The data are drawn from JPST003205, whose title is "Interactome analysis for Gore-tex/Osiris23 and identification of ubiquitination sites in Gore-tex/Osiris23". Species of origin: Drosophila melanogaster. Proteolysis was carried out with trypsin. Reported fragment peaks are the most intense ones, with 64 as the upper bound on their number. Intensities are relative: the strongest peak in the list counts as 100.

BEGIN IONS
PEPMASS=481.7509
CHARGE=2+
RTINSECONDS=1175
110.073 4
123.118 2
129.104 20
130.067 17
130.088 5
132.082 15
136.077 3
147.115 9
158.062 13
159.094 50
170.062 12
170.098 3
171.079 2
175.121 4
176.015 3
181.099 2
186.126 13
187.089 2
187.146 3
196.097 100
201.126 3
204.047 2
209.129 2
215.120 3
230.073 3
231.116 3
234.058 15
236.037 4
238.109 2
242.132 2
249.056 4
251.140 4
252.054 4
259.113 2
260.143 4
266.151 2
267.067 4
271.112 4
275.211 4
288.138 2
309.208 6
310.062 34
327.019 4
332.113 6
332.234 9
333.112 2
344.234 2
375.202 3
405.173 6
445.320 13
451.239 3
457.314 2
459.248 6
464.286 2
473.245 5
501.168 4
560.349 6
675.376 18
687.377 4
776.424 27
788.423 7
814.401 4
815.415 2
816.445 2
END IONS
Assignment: WTDDLGKK
Certainty: 0.99
Share of listed intensity explained: 33%; Order taken from the database: none
Annotation:
* 159.09 = immonium W
* 776.42 = y7
* 129.10 = y1-H2O
* 675.38 = y6
* 445.32 = y4
* 147.12 = y1
* 332.23 = y3
* 560.35 = y5
* 332.11 = int. TDD
* 130.09 = y1-NH3
* 473.25 = precursor-NH3(2+)
* 275.21 = y2
* 260.14 = a2
* 288.14 = b2